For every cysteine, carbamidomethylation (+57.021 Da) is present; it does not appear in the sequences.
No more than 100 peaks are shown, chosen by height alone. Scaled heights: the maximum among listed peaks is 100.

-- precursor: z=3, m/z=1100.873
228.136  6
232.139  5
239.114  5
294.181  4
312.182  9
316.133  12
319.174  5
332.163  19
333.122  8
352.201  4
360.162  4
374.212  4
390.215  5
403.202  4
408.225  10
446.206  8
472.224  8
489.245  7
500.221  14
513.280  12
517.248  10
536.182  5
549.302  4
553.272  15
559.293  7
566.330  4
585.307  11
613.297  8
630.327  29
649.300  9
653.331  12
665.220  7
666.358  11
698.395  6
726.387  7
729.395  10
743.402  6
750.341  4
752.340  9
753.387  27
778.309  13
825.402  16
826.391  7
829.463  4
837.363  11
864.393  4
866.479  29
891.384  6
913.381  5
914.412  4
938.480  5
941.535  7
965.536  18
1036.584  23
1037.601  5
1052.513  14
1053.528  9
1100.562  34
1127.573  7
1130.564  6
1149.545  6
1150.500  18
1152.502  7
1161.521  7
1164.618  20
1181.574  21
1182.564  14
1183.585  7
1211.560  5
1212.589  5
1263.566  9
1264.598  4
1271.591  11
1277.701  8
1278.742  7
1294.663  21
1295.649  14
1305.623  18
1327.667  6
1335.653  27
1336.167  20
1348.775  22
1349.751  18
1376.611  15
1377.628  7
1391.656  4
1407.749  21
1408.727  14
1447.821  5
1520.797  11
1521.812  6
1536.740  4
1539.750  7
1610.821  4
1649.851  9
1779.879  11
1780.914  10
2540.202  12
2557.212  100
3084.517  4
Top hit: ALM[+15.9949]ANILPYCDEIMQLLLENLGNENVHR via the M+1 peak
Confidence: tentative
Close rivals: ALM[+15.9949]ANILPYCDEIMQ[+0.9840]LLLENLGNENVHR (tentative)
Taxon: Danio rerio
Precursor neutral mass: 3299.597 Da (M+1 peak)
Fragment ions, taking the likeliest candidate:
2557.21  y(21)
630.33  b(6)
1335.65  y(22)^2+
1407.75  y(12)
1294.66  y(11)
1181.57  y(10)
332.16  b(3)
825.40  y(7)
1052.51  y(9)
500.22  b(5)-NH3
778.31  int PYCDEI
2540.20  y(21)-NH3
1520.80  y(13)
517.25  b(5)
312.18  y(2)
333.12  int M[+15.9949]AN
446.21  int LM[+15.9949]AN
613.30  b(6)-NH3
665.22  int PYCDE
489.25  a(5)
726.39  b(7)-NH3
743.40  b(7)
1521.81  y(13) isotope
536.18  int PYCD
938.48  y(8)
566.33  b(6)-CH4SO
403.20  b(4)

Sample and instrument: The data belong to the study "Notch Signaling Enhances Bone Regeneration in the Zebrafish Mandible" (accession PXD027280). Origin (species): Danio rerio. Homogenized mandible tissue protein (200 µg) digested by FASP with LysC and trypsin, C18 desalted; nanoUPLC 180 min reversed-phase gradient on Q Exactive HF, positive ESI, Top15 data-dependent HCD. The sample: material: regenerating mandible tissue. The protein sample was treated with trypsin for digestion. Source instrument: Q Exactive HF. Note that fragments of known charge are reported as if singly charged.